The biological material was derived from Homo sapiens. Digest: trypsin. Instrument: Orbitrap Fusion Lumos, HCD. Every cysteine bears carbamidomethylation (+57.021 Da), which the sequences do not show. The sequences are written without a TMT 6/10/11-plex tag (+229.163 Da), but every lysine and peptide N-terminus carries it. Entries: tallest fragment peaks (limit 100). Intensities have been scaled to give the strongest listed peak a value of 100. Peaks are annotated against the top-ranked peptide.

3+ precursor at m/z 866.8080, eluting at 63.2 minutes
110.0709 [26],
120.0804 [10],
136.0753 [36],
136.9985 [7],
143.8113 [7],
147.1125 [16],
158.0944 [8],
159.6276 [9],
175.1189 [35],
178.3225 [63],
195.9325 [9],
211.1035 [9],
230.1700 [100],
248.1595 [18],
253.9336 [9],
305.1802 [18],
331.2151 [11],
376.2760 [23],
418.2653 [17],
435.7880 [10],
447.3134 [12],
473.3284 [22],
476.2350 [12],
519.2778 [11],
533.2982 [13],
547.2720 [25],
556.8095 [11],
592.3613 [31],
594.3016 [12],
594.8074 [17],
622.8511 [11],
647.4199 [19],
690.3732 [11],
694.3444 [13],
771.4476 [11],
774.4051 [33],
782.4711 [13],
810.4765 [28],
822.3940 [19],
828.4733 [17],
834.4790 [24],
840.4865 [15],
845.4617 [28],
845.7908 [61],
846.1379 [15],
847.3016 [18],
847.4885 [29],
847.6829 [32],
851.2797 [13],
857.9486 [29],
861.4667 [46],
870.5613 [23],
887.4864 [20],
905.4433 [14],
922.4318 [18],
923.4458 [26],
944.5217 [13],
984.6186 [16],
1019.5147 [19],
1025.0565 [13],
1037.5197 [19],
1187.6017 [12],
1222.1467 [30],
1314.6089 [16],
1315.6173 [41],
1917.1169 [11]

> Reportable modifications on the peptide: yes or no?
Modifications to report: none.

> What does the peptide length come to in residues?
Peptide length = 19 residues.

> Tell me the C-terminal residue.
That is arginine (R).

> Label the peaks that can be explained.
175.1189 y1, 870.5613 y5, 435.7880 y5++, 984.6186 y6, 592.3613 y8++, 476.2350 b2, 547.2720 b3, 774.4051 b5, 887.4864 b6, 944.5217 b7, 1187.6017 b9, 158.0944 y1-NH3, 519.2778 a3, 230.1700 whole tag

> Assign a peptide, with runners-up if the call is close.
DMALNIGNEIDAQNPQIKR (99%)

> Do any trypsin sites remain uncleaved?
missed=1; after K18.

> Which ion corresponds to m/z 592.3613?
The peak at m/z 592.3613 belongs to y8++, i.e. the last 8 residues (AQNPQIKR), charge 2+.